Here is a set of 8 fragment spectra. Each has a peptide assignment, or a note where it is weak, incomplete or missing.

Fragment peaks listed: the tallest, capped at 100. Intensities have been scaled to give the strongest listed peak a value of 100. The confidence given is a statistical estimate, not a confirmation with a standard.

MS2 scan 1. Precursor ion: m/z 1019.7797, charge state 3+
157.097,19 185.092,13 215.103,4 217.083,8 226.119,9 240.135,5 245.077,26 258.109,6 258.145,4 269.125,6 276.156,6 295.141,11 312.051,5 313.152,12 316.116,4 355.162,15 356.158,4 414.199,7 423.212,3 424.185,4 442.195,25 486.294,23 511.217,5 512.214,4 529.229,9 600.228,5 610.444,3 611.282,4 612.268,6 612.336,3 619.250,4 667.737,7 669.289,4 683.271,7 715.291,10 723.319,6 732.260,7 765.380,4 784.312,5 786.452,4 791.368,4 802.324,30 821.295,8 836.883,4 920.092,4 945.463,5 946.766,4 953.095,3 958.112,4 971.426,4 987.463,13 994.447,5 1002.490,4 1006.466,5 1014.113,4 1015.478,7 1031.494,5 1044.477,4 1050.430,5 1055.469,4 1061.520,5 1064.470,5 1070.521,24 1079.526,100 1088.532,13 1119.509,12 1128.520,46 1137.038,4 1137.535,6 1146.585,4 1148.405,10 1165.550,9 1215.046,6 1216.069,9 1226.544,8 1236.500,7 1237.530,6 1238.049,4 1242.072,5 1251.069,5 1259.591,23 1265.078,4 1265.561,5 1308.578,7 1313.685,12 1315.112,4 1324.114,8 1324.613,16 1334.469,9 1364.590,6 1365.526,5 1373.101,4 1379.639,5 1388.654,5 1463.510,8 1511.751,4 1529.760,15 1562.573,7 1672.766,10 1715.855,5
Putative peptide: SPQESTGDPGNSSSVSEGKGSSERGS[Phospho]PIEK - 35%; or SPQESTGDPGNSSSVSEGKGSS[Phospho]ERGSPIEK - 35%; or SPQESTGDPGNSSSVSEGKGS[Phospho]SERGSPIEK - 25%
Localization is not certain.
Measured neutral mass: 3056.317 Da
Explained peaks, taking the likeliest candidate: 157.097 = a2; 185.092 = b2; 217.083 = int(ES); 226.119 = int(PQ); 258.109 = int(QE); 258.145 = y2-H2O; 269.125 = int(PGN); 276.156 = y2; 295.141 = b3-H2O; 313.152 = b3; 355.162 = int(PQE); 356.158 = int(PGNS); 414.199 = a4; 424.185 = b4-H2O; 442.195 = b4; 486.294 = y4; 511.217 = b5-H2O; 529.229 = b5; 612.268 = b6-H2O; 612.336 = y6-H3PO4; 669.289 = b7-H2O; 765.380 = y15-H3PO4++; 784.312 = b8-H2O; 802.324 = b8; 945.463 = y19-H3PO4++; 994.447 = y19++; 1002.490 = y20-H3PO4++; 1014.113 = precursor-NH3+++; 1079.526 = y22-H3PO4++; 1119.509 = y22-H2O++; 1128.520 = y22++; 1137.038 = y23-H3PO4++; 1137.535 = y23-H3PO4++ isotope; 1216.069 = y25-H3PO4++; 1226.544 = y11; 1237.530 = b26-H3PO4++; 1238.049 = b26-H3PO4++ isotope; 1259.591 = y26-H3PO4++; 1308.578 = y26++; 1313.685 = y13-H3PO4; 1324.114 = y27-H3PO4++; 1324.613 = y27-H3PO4++ isotope; 1364.590 = y27-NH3++; 1373.101 = y27++; 1529.760 = y15-H3PO4; 1715.855 = y17-H3PO4

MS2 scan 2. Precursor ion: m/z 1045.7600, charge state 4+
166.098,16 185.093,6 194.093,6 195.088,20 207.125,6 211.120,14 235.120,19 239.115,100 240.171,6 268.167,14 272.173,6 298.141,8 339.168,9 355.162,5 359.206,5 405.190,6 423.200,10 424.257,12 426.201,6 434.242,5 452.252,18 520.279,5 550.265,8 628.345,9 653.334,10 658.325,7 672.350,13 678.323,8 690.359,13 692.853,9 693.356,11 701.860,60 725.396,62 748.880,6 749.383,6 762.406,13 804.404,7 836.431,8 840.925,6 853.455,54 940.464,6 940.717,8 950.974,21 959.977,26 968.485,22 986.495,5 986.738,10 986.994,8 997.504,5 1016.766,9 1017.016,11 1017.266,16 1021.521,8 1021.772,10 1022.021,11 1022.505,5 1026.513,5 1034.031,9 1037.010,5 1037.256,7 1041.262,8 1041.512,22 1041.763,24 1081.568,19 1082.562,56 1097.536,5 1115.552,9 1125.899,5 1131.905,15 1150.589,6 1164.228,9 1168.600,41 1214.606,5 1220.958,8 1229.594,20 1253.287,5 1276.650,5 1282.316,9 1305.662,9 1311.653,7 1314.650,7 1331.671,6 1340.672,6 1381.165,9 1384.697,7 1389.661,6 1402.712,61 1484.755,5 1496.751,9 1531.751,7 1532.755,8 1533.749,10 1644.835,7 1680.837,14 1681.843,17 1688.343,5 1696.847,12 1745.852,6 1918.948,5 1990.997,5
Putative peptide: HTPSPGLPAEGAPEAPRPSS[Phospho]PPPEVLEPHSLDQPPATSPR - 75%; or HTPSPGLPAEGAPEAPRPS[Phospho]SPPPEVLEPHSLDQPPATSPR - 20%
Localization is not certain.
Measured neutral mass: 4179.011 Da
Explained peaks, taking the likeliest candidate: 185.093 = int(PS); 207.125 = int(PH-CO); 211.120 = a2; 235.120 = int(PH); 239.115 = b2; 268.167 = int(PGL); 272.173 = y2; 298.141 = int(PAE); 339.168 = int(PSPG); 355.162 = int(PAEG); 359.206 = y3; 405.190 = b4-H2O; 423.200 = b4; 426.201 = int(PAEGA); 452.252 = int(PSPGL); 520.279 = int(PPPEV); 550.265 = int(PHSLD); 628.345 = y6; 653.334 = y12++; 672.350 = b7-H2O; 678.323 = int(PHSLDQ); 690.359 = b7; 692.853 = y13-H2O++; 693.356 = y13-H2O++ isotope; 701.860 = y13++; 725.396 = y7; 836.431 = y8-NH3; 853.455 = y8; 959.977 = b20-H3PO4++; 968.485 = y9; 1022.505 = y28+++; 1026.513 = b11-H2O; 1034.031 = y19++; 1041.262 = precursor-H2O++++; 1041.512 = precursor-NH3++++; 1041.763 = precursor-NH3++++ isotope; 1081.568 = y10; 1082.562 = y20++; 1097.536 = b12-H2O; 1115.552 = b12; 1150.589 = y11-H2O; 1164.228 = y33+++; 1168.600 = y11; 1253.287 = y36+++; 1305.662 = y12; 1314.650 = y38+++; 1340.672 = b27-H3PO4++; 1381.165 = b27-NH3++; 1389.661 = b27++; 1402.712 = y13; 1531.751 = y14; 1532.755 = y14 isotope; 1533.749 = y14 2nd isotope; 1644.835 = y15; 1696.847 = y33-H3PO4++; 1745.852 = y33++; 1918.948 = b20-H3PO4

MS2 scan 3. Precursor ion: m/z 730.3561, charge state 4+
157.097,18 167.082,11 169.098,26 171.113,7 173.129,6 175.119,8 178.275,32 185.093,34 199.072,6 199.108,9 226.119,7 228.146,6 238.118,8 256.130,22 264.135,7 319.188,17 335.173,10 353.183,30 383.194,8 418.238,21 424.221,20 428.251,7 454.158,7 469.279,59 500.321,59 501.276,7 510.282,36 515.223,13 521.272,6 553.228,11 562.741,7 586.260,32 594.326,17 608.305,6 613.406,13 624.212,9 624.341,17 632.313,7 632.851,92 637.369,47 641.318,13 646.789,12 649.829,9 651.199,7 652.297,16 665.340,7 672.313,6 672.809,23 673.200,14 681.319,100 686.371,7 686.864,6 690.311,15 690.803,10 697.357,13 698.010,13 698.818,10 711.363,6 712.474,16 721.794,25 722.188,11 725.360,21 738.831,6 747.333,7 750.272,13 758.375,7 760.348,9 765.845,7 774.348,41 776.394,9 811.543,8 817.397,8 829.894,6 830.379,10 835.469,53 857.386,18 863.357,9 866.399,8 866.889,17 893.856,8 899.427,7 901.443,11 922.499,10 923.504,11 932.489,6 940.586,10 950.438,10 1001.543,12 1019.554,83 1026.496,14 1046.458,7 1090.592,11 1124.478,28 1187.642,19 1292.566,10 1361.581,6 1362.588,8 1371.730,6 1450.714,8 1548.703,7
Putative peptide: RAS[Phospho]NEKESAAPASPAPSPAPSPTPAPPQK - 50%; or RASNEKES[Phospho]AAPASPAPSPAPSPTPAPPQK - 35%
Localization is not certain.
Measured neutral mass: 2917.395 Da
Explained peaks, taking the likeliest candidate: 157.097 = int(SP-CO); 167.082 = int(SP-H2O); 169.098 = int(AP); 171.113 = int(PT-CO); 185.093 = int(SP); 199.108 = int(PT); 226.119 = int(PQ); 228.146 = b2; 238.118 = int(PAS-H2O); 256.130 = int(PAS); 319.188 = y6++; 353.183 = int(PASP); 383.194 = int(PSPT); 418.238 = y8++; 424.221 = int(PASPA); 469.279 = y4; 501.276 = y10-H2O++; 510.282 = y10++; 521.272 = int(PASPAP); 562.741 = b10++; 594.326 = y12++; 637.369 = y6; 641.318 = b13-H3PO4++; 646.789 = b12++; 686.371 = y14++; 686.864 = y14++ isotope; 725.360 = b15-H3PO4++; 738.831 = b14++; 774.348 = b15++; 835.469 = y8; 857.386 = b17-H2O++; 866.399 = b17++; 901.443 = b19-H3PO4++; 922.499 = y9; 923.504 = y9 isotope; 950.438 = b19++; 1001.543 = y10-H2O; 1019.554 = y10; 1026.496 = b10-H3PO4; 1090.592 = y11; 1124.478 = b10; 1187.642 = y12; 1292.566 = b12; 1361.581 = b13-H2O; 1362.588 = b13-H2O isotope; 1371.730 = y14

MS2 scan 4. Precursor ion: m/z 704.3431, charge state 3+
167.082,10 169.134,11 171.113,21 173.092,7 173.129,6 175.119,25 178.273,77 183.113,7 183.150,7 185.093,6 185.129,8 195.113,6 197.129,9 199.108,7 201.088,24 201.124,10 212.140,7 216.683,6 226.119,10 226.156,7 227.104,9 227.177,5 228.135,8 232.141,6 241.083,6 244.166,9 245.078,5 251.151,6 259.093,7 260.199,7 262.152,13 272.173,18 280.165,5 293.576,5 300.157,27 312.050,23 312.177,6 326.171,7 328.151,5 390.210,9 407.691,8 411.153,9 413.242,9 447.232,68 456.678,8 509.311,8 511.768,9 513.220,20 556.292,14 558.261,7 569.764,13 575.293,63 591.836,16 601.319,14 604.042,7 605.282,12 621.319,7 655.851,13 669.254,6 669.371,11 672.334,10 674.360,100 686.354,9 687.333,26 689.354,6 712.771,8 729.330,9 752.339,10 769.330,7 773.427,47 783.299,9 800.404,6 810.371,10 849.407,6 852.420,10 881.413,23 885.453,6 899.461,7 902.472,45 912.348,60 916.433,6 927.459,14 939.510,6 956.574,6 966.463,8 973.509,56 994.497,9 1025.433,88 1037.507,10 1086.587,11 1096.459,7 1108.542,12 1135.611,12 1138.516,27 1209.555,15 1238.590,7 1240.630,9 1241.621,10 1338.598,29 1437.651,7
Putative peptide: T[Phospho]RTSQEELLAEVVQGQSR - 85%; or TRTS[Phospho]QEELLAEVVQGQSR - 10%
Localization is not certain.
Chemical formula: C83H144N27O35P; Bond coverage: 12 of 17; Measured neutral mass: 2110.007 Da
Explained peaks, taking the likeliest candidate: 173.092 = int(AE-CO); 175.119 = y1; 185.129 = int(LA); 201.088 = int(AE); 227.177 = int(LL); 228.135 = int(VQ); 241.083 = int(EE-H2O); 259.093 = int(EE); 262.152 = y2; 300.157 = int(AEV); 390.210 = y3; 407.691 = b7-H3PO4++; 413.242 = int(LAEV); 447.232 = y4; 456.678 = b7++; 513.220 = b8++; 558.261 = y5-NH3; 569.764 = b9++; 575.293 = y5; 605.282 = b10++; 674.360 = y6; 773.427 = y7; 783.299 = b6; 885.453 = y8-NH3; 902.472 = y8; 912.348 = b7; 916.433 = b16-H2O++; 927.459 = b8-H3PO4; 973.509 = y9; 1025.433 = b8; 1086.587 = y10; 1138.516 = b9; 1209.555 = b10; 1240.630 = b11-H3PO4; 1241.621 = b11-H3PO4 isotope; 1338.598 = b11

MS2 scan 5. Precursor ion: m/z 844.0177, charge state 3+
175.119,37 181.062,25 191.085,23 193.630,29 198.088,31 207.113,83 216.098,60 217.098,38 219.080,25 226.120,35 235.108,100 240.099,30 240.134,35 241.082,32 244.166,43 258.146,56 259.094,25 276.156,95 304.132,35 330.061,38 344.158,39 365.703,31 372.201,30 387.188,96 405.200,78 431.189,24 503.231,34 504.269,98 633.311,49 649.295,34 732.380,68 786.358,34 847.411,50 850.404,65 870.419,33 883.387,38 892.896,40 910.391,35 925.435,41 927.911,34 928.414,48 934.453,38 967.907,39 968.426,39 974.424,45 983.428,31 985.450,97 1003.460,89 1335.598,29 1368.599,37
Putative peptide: FSSQQAATKQS[Phospho]NAS[Phospho]SDVEVEEK - 65%; or FSSQQAAT[Phospho]KQSNAS[Phospho]SDVEVEEK - 15%; or FSSQQAATKQS[Phospho]NASS[Phospho]DVEVEEK - 10%
Localization is not certain.
Measured neutral mass: 2529.031 Da
Explained peaks, taking the likeliest candidate: 198.088 = int(SQ-H2O); 207.113 = a2; 216.098 = int(SQ); 217.098 = b2-H2O; 235.108 = b2; 241.082 = int(EE-H2O); 258.146 = y2-H2O; 259.094 = int(EE); 276.156 = y2; 304.132 = b3-H2O; 344.158 = int(SQQ); 387.188 = y3-H2O; 405.200 = y3; 431.189 = int(SSQQ); 504.269 = y4; 633.311 = y5; 649.295 = b6; 732.380 = y6; 847.411 = y7; 927.911 = y17-H3PO4++; 928.414 = y17-H3PO4++ isotope; 1003.460 = y9-H3PO4

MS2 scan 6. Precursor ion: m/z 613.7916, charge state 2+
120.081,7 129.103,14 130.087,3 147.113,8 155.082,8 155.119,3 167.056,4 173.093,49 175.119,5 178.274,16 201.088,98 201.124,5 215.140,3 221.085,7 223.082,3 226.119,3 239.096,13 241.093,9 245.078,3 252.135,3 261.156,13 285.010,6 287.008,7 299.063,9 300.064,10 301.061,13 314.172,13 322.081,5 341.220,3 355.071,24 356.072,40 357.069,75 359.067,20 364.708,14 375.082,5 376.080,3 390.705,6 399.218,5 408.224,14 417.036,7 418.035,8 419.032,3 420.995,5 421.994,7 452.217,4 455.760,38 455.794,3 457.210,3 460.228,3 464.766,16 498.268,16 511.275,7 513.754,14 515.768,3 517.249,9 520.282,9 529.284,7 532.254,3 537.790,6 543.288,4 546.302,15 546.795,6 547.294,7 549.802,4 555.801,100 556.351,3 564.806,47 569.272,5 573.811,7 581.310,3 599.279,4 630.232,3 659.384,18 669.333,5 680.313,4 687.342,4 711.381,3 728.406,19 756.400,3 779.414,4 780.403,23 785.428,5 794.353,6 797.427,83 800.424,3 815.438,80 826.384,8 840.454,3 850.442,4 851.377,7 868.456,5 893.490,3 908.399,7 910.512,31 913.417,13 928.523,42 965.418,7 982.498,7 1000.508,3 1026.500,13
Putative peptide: AEISS[Phospho]IRENK - 99%
Chemical formula: C47H84N15O21P; Bond coverage: 7 of 9; Measured neutral mass: 1225.569 Da
Explained peaks: 129.103 = y1-H2O; 130.087 = y1-NH3; 147.113 = y1; 173.093 = a2; 201.088 = b2; 261.156 = y2; 314.172 = b3; 364.708 = y6-H3PO4++; 408.224 = y7-H3PO4++; 457.210 = y7++; 464.766 = y8-H3PO4++; 513.754 = y8++; 546.302 = y4; 564.806 = precursor-H3PO4++; 569.272 = y9-H2O++; 659.384 = y5; 728.406 = y6-H3PO4; 815.438 = y7-H3PO4; 826.384 = y6; 868.456 = b8-H3PO4; 913.417 = y7; 928.523 = y8-H3PO4; 982.498 = b9-H3PO4; 1026.500 = y8

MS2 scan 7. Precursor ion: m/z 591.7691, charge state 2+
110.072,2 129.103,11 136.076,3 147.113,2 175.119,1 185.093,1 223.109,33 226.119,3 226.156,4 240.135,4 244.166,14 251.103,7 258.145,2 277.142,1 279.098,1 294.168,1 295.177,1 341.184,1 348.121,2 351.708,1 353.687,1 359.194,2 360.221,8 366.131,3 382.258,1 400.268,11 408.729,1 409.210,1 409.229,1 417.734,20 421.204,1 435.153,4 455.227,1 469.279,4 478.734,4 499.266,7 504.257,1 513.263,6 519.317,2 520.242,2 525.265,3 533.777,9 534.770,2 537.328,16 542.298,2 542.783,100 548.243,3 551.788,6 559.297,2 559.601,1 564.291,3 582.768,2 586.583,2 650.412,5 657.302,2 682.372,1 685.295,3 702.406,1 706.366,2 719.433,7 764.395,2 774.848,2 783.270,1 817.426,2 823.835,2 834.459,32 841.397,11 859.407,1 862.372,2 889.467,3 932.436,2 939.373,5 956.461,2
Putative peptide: SYDS[Phospho]LHRPK - 99%
Chemical formula: C48H76N15O18P; Bond coverage: 7 of 8; Measured neutral mass: 1181.524 Da
Explained peaks: 110.072 = imm H; 129.103 = y1-H2O; 136.076 = imm Y; 147.113 = y1; 223.109 = a2; 226.156 = y2-H2O; 244.166 = y2; 251.103 = b2; 279.098 = int(YD); 294.168 = int(HR); 348.121 = b3-H2O; 360.221 = y6-H3PO4++; 366.131 = b3; 382.258 = y3-H2O; 400.268 = y3; 409.210 = y6++; 417.734 = y7-H3PO4++; 421.204 = b7-H3PO4++; 435.153 = b4-H3PO4; 499.266 = y8-H3PO4++; 519.317 = y4-H2O; 537.328 = y4; 542.783 = precursor-H3PO4++; 582.768 = precursor-H2O++; 650.412 = y5; 685.295 = b6-H3PO4; 719.433 = y6-H3PO4; 783.270 = b6; 834.459 = y7-H3PO4; 841.397 = b7-H3PO4; 932.436 = y7; 939.373 = b7

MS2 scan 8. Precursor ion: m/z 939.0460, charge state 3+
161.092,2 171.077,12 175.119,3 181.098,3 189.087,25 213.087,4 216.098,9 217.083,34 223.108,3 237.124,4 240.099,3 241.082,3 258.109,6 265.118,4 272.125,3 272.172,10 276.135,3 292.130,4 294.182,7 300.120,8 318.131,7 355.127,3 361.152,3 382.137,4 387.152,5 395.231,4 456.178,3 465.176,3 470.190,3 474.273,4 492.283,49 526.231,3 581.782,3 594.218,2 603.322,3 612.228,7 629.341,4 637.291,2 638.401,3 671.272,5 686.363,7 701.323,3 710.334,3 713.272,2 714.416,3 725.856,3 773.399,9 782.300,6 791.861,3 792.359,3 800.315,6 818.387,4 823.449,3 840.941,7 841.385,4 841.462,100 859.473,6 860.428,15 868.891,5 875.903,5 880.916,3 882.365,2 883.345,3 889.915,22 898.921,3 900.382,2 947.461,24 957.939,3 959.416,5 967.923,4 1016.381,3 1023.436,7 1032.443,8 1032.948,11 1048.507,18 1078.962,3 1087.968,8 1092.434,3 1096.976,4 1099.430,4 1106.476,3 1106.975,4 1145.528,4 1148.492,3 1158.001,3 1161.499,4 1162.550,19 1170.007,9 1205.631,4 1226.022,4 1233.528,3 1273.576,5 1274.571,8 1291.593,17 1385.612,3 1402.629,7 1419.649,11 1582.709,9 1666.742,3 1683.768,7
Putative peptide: SETSTS[Phospho]DNTETYQENTSSSGHPTFK - 65%; or SETSTSDNT[Phospho]ETYQENTSSSGHPTFK - 10%; or SETS[Phospho]TSDNTETYQENTSSSGHPTFK - 10%
Localization is not certain.
Measured neutral mass: 2814.116 Da
Explained peaks, taking the likeliest candidate: 189.087 = a2; 216.098 = int(NT); 217.083 = b2; 237.124 = int(TY-CO); 240.099 = int(QE-H2O); 258.109 = int(QE); 265.118 = int(TY); 292.130 = int(YQ); 294.182 = y2; 300.120 = b3-H2O; 318.131 = b3; 387.152 = b4-H2O; 395.231 = y3; 474.273 = y4-H2O; 492.283 = y4; 581.782 = y11++; 629.341 = y5; 637.291 = y12-H2O++; 686.363 = y6; 701.323 = y13-H2O++; 710.334 = y13++; 773.399 = y7; 791.861 = y14++; 792.359 = y14++ isotope; 860.428 = y8; 947.461 = y9; 1048.507 = y10; 1106.476 = y20-H3PO4++; 1106.975 = y20-H3PO4++ isotope; 1145.528 = y11-NH3; 1162.550 = y11; 1273.576 = y12-H2O; 1274.571 = y12-NH3; 1291.593 = y12; 1402.629 = y13-NH3; 1419.649 = y13; 1582.709 = y14; 1666.742 = y15-NH3; 1683.768 = y15

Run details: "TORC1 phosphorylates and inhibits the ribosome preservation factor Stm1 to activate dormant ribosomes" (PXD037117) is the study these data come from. The study's record names Saccharomyces cerevisiae and Homo sapiens. The instrument was Orbitrap Fusion Lumos.